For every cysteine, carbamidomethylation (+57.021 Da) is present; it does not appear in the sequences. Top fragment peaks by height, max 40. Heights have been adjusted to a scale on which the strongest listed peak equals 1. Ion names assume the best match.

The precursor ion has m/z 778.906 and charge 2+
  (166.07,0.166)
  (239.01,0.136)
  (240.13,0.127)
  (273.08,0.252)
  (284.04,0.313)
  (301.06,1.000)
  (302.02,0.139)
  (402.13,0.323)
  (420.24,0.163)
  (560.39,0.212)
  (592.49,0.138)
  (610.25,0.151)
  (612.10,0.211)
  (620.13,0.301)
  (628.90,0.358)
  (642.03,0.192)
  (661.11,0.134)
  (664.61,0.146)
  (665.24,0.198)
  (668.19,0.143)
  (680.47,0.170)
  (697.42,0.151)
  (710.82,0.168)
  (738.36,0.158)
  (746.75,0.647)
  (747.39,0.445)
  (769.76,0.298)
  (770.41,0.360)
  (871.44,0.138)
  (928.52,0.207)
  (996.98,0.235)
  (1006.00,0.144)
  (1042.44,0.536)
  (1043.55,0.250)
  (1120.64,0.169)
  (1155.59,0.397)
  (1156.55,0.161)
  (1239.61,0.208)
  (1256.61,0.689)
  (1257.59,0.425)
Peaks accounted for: 273.08 a2, 301.06 b2, 402.13 b3, 420.24 y3, 612.10 b5-17, 628.90 y11^2+, 668.19 b6-18, 697.42 y12^2+, 769.76 precursor-18^2+, 871.44 y7, 928.52 y8, 1042.44 y9, 1043.55 y9 M+1, 1155.59 y10, 1156.55 y10 M+1, 1239.61 y11-17, 1256.61 y11, 1257.59 y11 M+1
Candidate: YHTINGHNAEVR[Label:13C(6)15N(4)]K[Label:13C(6)15N(2)]
Confidence: high, 99%
Mods: a heavy SILAC label on R12 and a heavy SILAC label on K13; Calculated mass: 1555.7974 Da; Bonds covered: 7 of 12; From protein: Heterogeneous nuclear ribonucleoproteins A2/B1 (HNRNPA2B1, P22626); Location: 174-186; Precursor neutral mass: 1555.797 Da

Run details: The sample was taken from Homo sapiens. The instrument used was Orbitrap Fusion. Fragments were measured at unit resolution, so match them within 0.5 m/z.